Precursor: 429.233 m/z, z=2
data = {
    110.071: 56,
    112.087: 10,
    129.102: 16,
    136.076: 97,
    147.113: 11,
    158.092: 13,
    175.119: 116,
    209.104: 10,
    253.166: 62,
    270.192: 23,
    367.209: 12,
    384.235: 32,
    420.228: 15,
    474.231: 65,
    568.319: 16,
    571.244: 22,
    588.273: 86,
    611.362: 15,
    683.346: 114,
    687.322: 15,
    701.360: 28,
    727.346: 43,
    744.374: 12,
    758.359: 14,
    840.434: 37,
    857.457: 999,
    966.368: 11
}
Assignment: LRNPSDR
Estimated confidence: 0.99
Not ruled out: none
PTMs: none
Molecular formula: C34H60N14O12
Observed mass: 856.451 Da
Order not shown by the fragments: P4-S5
Explained peaks:
175.119  y1
474.231  y4
588.273  y5
744.374  y6
270.192  b2
384.235  b3
568.319  b5
683.346  b6
158.092  y1-NH3
571.244  y5-NH3
727.346  y6-NH3
253.166  b2-NH3
367.209  b3-NH3
420.228  precursor-H2O²⁺
857.457  precursor
112.087  immonium R-NH3

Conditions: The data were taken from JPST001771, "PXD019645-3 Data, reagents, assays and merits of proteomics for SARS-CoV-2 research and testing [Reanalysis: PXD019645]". The sample: material: cells. Peptides were produced with trypsin as the protease. Run on Orbitrap Fusion Lumos.